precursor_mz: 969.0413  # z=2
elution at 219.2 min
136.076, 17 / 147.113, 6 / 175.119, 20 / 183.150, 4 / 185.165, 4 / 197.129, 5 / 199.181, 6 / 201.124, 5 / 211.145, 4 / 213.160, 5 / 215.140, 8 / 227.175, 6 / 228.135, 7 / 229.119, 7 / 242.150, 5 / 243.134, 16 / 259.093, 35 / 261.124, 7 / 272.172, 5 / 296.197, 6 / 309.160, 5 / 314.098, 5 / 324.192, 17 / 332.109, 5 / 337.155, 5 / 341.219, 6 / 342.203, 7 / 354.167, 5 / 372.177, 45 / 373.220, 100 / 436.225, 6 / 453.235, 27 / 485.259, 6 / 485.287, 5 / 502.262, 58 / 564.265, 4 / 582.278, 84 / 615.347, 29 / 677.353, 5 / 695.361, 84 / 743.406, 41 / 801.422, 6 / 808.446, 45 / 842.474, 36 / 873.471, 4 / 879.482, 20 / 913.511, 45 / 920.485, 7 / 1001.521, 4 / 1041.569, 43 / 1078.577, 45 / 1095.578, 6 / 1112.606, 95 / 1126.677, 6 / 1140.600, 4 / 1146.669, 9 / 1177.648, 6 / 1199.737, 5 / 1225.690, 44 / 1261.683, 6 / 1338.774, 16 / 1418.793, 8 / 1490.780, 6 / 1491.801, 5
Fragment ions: 175.119 (y1 +R), 373.220 (y3 +PT), 502.262 (y4 +E), 615.347 (y5 +L), 743.406 (y6 +Q), 842.474 (y7 +V), 913.511 (y8 +A), 1041.569 (y9 +Q), 1112.606 (y10 +A), 1225.690 (y11 +I), 1338.774 (y12 +L), 228.135 (b2 +QV), 341.219 (b3 +I), 1095.578 (y10-17), 324.192 (b3-17), 453.235 (b4-17), 582.278 (b5-17), 695.361 (b6-17), 808.446 (b7-17), 879.482 (b8-17), 1078.577 (b10-17), 1177.648 (b11-17), 1418.793 (b13-17), 185.165 (int VI-28), 199.181 (int LI-28), 213.160 (int VI), 215.140 (int IE-28), 227.175 (int LI), 242.150 (int QL), 243.134 (int IE), 259.093 (int EE), 342.203 (int VIE), 354.167 (int IEE-18), 372.177 (int IEE), 485.259 (int IEEL)
Assignment: QVIEELIAQAVQLEPTR, 99%
Molecular formula: C85H145N23O28 | Theoretical neutral mass: 1936.0629 Da | Intensity explained: 86% | Residues whose order the peaks leave open: Q1-V2, P15-T16

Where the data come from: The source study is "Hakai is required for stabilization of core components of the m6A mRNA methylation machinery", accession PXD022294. Species of origin: Drosophila melanogaster. Experimental condition: strain: S2R+; material: cells; genotype: control knockdown (lacZ dsRNA). Proteins were cut into peptides with trypsin. Data were collected with HCD fragmentation on Q Exactive Plus.